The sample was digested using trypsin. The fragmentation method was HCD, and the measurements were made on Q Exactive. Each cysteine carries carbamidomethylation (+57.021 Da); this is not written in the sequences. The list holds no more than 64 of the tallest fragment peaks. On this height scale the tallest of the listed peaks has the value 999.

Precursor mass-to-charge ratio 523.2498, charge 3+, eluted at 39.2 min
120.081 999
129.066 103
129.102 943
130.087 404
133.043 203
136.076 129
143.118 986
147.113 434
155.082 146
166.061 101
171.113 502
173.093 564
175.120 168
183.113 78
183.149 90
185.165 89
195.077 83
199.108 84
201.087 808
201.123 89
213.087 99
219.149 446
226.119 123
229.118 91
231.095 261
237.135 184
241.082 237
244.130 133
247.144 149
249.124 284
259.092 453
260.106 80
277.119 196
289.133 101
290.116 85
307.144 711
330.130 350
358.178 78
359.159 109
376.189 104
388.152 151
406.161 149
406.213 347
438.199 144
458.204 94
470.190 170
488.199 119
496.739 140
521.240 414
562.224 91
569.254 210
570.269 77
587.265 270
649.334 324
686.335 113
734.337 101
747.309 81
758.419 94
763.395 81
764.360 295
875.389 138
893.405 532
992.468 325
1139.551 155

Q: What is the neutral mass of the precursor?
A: Neutral mass: 1566.728 Da; formula: (m/z − 1.00728) × 3.

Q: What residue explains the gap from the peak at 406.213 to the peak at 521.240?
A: The distance between the peaks is 115.027, which fits the residue mass of aspartate (D), 115.027.

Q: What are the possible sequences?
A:
#1 VAEEFVEDKDVCK (0.99)

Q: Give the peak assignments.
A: 147.113 [y1]; 307.144 [y2]; 406.213 [y3]; 521.240 [y4]; 649.334 [y5]; 764.360 [y6]; 893.405 [y7]; 992.468 [y8]; 496.739 [y8++]; 1139.551 [y9]; 570.269 [y9++]; 171.113 [b2]; 129.102 [y1-H2O]; 130.087 [y1-NH3]; 289.133 [y2-H2O]; 290.116 [y2-NH3]; 875.389 [y7-H2O]; 438.199 [y7-H2O++]; 143.118 [a2]; 173.093 [internal AE-CO]; 201.087 [internal AE]; 201.123 [internal VE-CO]; 219.149 [internal FV-CO]; 229.118 [internal VE]; 241.082 [internal EE-H2O]; 244.130 [internal DK]; 247.144 [internal FV]; 249.124 [internal EF-CO]; 259.092 [internal EE]; 260.106 [internal VC]; 277.119 [internal EF]; 330.130 [internal AEE]; 358.178 [internal EFV-H2O]; 359.159 [internal DKD]; 376.189 [internal EFV]; 388.152 [internal EEF-H2O]; 406.161 [internal EEF]; 488.199 [internal EDKD]; 120.081 [imm. F]; 133.043 [imm. C(cam)]

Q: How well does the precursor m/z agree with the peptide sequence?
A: The error is +2.5 ppm, given a calculated m/z of 523.2485.

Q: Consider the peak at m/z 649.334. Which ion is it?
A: That peak, m/z 649.334, is y5: the last 5 residues (KDVCK), charge 1+.

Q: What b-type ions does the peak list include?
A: b2.